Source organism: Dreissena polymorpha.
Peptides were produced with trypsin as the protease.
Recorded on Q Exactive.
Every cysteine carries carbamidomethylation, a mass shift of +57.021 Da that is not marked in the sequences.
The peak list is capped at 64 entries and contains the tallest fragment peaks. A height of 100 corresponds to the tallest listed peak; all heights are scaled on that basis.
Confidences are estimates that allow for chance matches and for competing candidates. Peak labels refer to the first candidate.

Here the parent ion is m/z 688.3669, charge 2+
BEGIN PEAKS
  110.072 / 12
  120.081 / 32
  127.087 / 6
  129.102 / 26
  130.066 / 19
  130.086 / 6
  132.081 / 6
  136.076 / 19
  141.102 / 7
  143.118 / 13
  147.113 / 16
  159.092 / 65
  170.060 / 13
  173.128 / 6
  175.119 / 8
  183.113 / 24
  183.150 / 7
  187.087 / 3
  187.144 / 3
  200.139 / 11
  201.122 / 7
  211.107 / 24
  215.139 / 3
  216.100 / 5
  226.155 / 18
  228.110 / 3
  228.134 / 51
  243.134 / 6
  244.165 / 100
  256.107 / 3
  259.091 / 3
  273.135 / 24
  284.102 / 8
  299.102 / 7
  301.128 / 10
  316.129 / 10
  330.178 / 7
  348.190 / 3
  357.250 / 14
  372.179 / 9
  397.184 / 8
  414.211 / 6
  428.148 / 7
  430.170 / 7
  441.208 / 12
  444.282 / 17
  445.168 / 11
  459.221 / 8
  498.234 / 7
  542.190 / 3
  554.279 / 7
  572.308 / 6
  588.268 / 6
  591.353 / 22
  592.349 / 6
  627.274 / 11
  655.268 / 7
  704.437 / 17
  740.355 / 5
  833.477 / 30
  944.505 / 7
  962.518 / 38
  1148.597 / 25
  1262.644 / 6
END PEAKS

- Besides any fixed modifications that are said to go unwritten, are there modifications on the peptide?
  No modification to report.

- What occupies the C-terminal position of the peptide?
  Lysine, written K.

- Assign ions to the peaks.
  147.113 -> y1 +K | 244.165 -> y2 +P | 357.250 -> y3 +L | 444.282 -> y4 +S | 591.353 -> y5 +F | 704.437 -> y6 +L | 833.477 -> y7 +E | 962.518 -> y8 +E | 1148.597 -> y9 +W | 1262.644 -> y10 +N | 228.134 -> b2 +IN | 414.211 -> b3 +W | 129.102 -> y1-H2O | 130.086 -> y1-NH3 | 226.155 -> y2-H2O | 944.505 -> y8-H2O | 211.107 -> b2-NH3 | 397.184 -> b3-NH3 | 655.268 -> b5-NH3 | 200.139 -> a2 | 173.128 -> int SL-CO | 183.113 -> int SL-H2O | 201.122 -> int SL | 215.139 -> int EL-CO | 243.134 -> int EL | 259.091 -> int EE | 273.135 -> int NW-CO | 301.128 -> int NW | 316.129 -> int WE | 330.178 -> int LFS-H2O | 348.190 -> int LFS | 372.179 -> int EEL | 430.170 -> int NWE | 120.081 -> immonium F | 159.092 -> immonium W

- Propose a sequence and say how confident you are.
  1. INWEELFSLPK, 99%

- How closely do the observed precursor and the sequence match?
  Calculation gives m/z 688.3665, hence an error of +0.6 ppm.

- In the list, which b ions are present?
  b2 and b3.

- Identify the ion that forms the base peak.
  m/z 244.165 is identified as y2, representing the last 2 residues (PK), charge 1+.

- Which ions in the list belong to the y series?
  y1, y2, y3, y4, y5, y6, y7, y8, y9 and y10.